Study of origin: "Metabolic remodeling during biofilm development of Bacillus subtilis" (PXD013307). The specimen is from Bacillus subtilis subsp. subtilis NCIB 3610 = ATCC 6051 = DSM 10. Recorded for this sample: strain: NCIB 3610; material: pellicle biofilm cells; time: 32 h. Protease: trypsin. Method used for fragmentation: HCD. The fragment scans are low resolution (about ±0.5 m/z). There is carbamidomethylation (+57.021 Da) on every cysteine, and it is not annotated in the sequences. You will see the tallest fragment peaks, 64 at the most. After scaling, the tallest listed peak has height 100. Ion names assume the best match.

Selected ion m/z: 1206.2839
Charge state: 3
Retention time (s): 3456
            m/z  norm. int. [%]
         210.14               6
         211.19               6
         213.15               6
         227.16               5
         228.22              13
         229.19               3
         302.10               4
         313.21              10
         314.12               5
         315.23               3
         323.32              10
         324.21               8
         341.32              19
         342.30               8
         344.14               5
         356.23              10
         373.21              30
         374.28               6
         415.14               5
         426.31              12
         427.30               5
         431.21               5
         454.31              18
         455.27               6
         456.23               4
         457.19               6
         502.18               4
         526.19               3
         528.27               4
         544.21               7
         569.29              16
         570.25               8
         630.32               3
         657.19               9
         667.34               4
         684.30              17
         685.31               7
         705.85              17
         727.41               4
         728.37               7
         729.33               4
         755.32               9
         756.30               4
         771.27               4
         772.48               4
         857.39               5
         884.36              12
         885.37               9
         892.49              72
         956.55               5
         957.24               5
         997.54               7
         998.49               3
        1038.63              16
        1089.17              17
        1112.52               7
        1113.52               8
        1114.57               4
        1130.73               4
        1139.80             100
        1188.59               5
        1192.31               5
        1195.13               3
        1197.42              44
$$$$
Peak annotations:
- y3 +PTR, 373.21
- y4 +E, 502.18
- y6 +LL, 728.37
- y7 +E, 857.39
- y12++, 705.85
- y16++, 956.55
- b3 +KVL, 341.32
- b4 +L, 454.31
- b5 +D, 569.29
- b6 +D, 684.30
- b7 +A, 755.32
- b8 +E, 884.36
- b9 +L, 997.54
- b10 +D, 1112.52
- y3-NH3, 356.23
- b2-H2O, 210.14
- b6-NH3, 667.34
- a3, 313.21
- a4, 426.31
- a7, 727.41
- y3 iso1, 374.28
- b4 iso1, 455.27
- b5 iso1, 570.25
- b6 iso1, 685.31
- y6 iso1, 729.33
- b7 iso1, 756.30
- b9 iso1, 998.49
Proposed sequence: KVLLDDAELDLDTTYEPFERPLGEELLEPTR (98%)
Formula: C161H254N38O56; Cleavages seen: 14 of 30; Species: Bacillus subtilis; Precursor neutral mass: 3615.830 Da; Residues the ladder does not order: K1-L3, L11-Y15, E16-E19, R20-E24, P29-R31